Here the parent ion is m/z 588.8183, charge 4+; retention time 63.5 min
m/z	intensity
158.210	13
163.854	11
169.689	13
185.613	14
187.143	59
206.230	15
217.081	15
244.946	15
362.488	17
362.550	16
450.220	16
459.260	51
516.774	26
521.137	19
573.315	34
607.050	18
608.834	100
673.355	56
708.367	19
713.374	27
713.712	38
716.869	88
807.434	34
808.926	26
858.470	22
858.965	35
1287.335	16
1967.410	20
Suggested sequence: TLADHVVALSEAIDTVREVTGR
Conf.: good
Other candidates: none close
Mods: none
Formula: C100H170N30O35
Bond coverage: 10 of 21
Assignments: [(187.143, "a2"), (217.081, "SE internal"), (459.260, "y8²⁺"), (516.774, "y9²⁺"), (573.315, "y10²⁺"), (608.834, "y11²⁺"), (673.355, "y12²⁺"), (713.374, "y20³⁺"), (713.712, "y20³⁺ isotope"), (716.869, "y13²⁺"), (807.434, "b8"), (808.926, "y15²⁺"), (858.470, "y16²⁺"), (858.965, "y16²⁺ isotope")]

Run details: The sample originates from Mycolicibacterium smegmatis. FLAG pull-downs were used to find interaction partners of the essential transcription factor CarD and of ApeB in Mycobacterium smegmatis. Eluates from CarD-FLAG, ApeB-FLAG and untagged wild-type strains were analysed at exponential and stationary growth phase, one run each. The sample: material: cells; genotype: ApeB-FLAG; treatment: anhydrotetracycline induction; dose: 10 ng/mL anhydrotetracycline; time: stationary phase (24 h); medium: Middlebrook 7H9 with 0.2% glycerol and 0.05% Tween 80; extract: anti-FLAG immunoprecipitation eluate. Enzymatic digestion was performed using trypsin. MS2 spectra: HCD, acquired on Orbitrap Fusion Lumos.